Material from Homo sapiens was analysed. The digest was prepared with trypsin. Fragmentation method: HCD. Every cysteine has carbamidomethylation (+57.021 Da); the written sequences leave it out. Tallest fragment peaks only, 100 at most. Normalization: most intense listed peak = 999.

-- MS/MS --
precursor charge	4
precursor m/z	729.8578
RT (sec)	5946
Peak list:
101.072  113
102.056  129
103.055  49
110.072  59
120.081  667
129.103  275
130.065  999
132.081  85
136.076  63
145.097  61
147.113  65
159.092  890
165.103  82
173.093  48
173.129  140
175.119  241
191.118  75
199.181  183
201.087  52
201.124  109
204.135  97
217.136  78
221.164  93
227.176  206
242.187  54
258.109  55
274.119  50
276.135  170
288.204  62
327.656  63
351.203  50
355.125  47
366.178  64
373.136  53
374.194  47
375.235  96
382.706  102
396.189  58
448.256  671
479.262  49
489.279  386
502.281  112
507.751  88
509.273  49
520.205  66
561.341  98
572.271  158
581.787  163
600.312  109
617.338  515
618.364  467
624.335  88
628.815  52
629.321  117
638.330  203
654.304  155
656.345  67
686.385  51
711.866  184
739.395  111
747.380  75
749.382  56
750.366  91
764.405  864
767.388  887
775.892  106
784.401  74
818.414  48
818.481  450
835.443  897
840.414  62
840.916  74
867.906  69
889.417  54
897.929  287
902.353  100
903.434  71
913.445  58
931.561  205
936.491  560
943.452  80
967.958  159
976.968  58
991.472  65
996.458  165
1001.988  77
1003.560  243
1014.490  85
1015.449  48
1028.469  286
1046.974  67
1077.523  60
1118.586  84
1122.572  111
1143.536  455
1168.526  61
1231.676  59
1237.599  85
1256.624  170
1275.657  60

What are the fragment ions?
835.443 = y7, 159.092 = imm(W), 767.388 = b6, 764.405 = y6, 120.081 = imm(F), 936.491 = y8, 617.338 = y5, 489.279 = y4, 897.929 = b15^2, 175.119 = y1, 638.330 = b11^2, 711.866 = b12^2, 276.135 = FQ internal, 581.787 = b10^2, 654.304 = b5, 173.129 = SL-CO internal, 102.056 = imm(E), 629.321 = b11-H2O^2, 101.072 = imm(Q), 739.395 = a6, 1122.572 = y9, 600.312 = y5-NH3, 201.124 = SL internal, 775.892 = b13^2, 382.706 = y6^2, 375.235 = y3, 750.366 = b6-NH3, 1237.599 = y10, 747.380 = y6-NH3, 840.916 = b14^2+i, 656.345 = PPNSLF internal, 520.205 = FQED internal, 366.178 = LDH internal, 327.656 = b5^2, 288.204 = y2, 840.414 = b14^2, 145.097 = TA-CO internal, 1275.657 = b11, 110.072 = imm(H), 396.189 = PPNS internal, 749.382 = b6-H2O, 258.109 = QE internal, 889.417 = b15-NH3^2, 373.136 = QED internal, 479.262 = LDHI internal, 509.273 = PPNSL internal, 173.093 = TA internal, 818.414 = y7-NH3, 374.194 = y6-NH3^2, 355.125 = QED-H2O internal

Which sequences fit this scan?
CKLDHIPPNSLFQEDWTAFQNSIR, 0.98
Looks chimeric with: KIPCDVTEAEIISLGLPFGK/3 at m/z 729.73, with 147.113 = y1, 204.135 = y2, 242.187 = b2, 351.203 = y3, 448.256 = y4, 561.341 = y5, 618.364 = y6, 818.481 = y8, 931.561 = y9, 943.452 = b8, 1014.490 = b9, 1143.536 = b10, 1256.624 = b11